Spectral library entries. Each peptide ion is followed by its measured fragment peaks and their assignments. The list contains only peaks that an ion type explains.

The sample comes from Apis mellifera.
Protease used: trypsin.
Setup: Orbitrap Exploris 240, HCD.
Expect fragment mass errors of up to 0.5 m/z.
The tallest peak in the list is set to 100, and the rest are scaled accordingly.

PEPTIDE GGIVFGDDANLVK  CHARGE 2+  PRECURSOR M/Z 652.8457
120.2,51[F immonium] 129.2,16[y1-H2O] 147.1,26[y1] 200.2,25[a3] 228.1,100[b3] 246.3,12[y2]
299.2,34[a4] 327.2,20[b4] 359.2,17[y3] 446.3,11[a5] 456.2,9[b5-H2O] 473.3,17[y4]
544.4,14[y5] 659.4,11[y6] 831.4,29[y8] 978.6,41[y9] 979.5,24[y9 M+1] 1077.7,10[y10]
Certainty: high

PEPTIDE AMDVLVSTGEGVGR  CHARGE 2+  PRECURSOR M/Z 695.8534
157.2,6[y1-H2O] 175.1,47[a2 or y1] 185.3,19[b2-H2O] 203.2,26[b2] 215.2,17[y2-NH3] 232.2,8[y2]
314.3,5[y3-NH3] 318.2,100[b3] 371.3,7[y4-NH3] 388.3,21[y4] 389.2,30[a4] 399.3,14[b4-H2O]
417.3,25[b4] 431.2,8[y9++] 502.4,9[a5] 530.3,12[b5] 531.3,5[b5 M+1] 574.4,20[y6]
575.4,9[y6 M+1] 675.4,18[y7] 676.4,8[y7 M+1] 745.4,5[y8-NH3] 762.4,88[y8] 763.4,23[y8 M+1]
861.5,74[y9] 862.5,27[y9 M+1] 974.7,53[y10] 975.6,24[y10 M+1] 1073.7,7[y11] 1074.7,6[y11 M+1]
1188.7,13[y12] 1189.7,6[y12 M+1]
Certainty: high

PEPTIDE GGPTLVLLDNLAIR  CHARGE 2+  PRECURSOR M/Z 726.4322
175.2,54[y1] 212.2,16[b3] 288.2,15[y2] 295.3,77[b4-H2O] 313.2,26[b4] 359.2,16[y3]
398.3,31[a5] 408.3,66[b5-H2O] 426.3,31[b5] 497.3,14[a6] 507.3,21[b6-H2O] 525.4,18[b6]
586.4,86[y5] 701.5,37[y6] 814.6,57[y7] 927.7,100[y8] 1026.8,62[y9] 1139.8,13[y10]
Certainty: high

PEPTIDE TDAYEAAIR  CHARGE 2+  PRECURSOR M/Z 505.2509
136.2,65[Y immonium] 157.2,47[y1-H2O] 175.2,46[y1] 189.2,43[a2] 199.2,25[b2-H2O] 217.1,100[b2]
288.2,29[y2 or b3] 342.2,9[y3-NH3] 359.3,16[y3] 430.3,33[y4] 559.3,35[y5] 793.4,16[y7]
Certainty: high